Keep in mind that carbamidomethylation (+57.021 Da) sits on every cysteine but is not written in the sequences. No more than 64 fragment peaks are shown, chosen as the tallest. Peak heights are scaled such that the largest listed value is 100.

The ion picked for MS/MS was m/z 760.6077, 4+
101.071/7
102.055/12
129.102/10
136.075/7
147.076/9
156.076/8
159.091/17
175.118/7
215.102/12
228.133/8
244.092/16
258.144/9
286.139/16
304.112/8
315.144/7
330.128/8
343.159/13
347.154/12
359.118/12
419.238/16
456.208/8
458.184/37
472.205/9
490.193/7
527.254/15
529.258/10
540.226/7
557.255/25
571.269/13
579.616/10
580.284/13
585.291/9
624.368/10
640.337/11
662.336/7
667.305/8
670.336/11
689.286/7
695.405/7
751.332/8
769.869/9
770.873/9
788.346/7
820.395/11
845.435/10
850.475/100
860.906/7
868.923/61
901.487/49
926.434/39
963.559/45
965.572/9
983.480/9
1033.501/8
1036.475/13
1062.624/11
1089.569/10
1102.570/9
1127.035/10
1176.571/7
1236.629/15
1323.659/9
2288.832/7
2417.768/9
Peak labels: y1 at 175.118, y3 at 472.205, y4 at 585.291, y6 at 845.435, y8 at 1102.570, y12^2 at 769.869, y13^2 at 820.395, y14^2 at 868.923, y14^3 at 579.616, y15^2 at 926.434, y17^2 at 1033.501, b3 at 304.112, b4 at 490.193, b6 at 689.286, b7 at 788.346, a2 at 147.076, internal AVD at 286.139, imm Q at 101.071, imm E at 102.055, imm Y at 136.075, imm W at 159.091
Peptide candidates:
  SSEWQAVDATIDPTSEGYKEFLICHR - very high
Modifications: only the fixed ones | Elemental formula: C133H199N35O45S | Calculated mass: 3038.4080 Da | Explained intensity: 30% | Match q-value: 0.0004 | Neutral mass: 3038.402 Da

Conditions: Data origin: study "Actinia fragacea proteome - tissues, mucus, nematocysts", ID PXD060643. The sample derives from Actinia fragacea. Experimental condition: extract: SDT buffer protein extract, trypsin digest. Proteins were cut into peptides with trypsin. Which instrument? Q Exactive HF.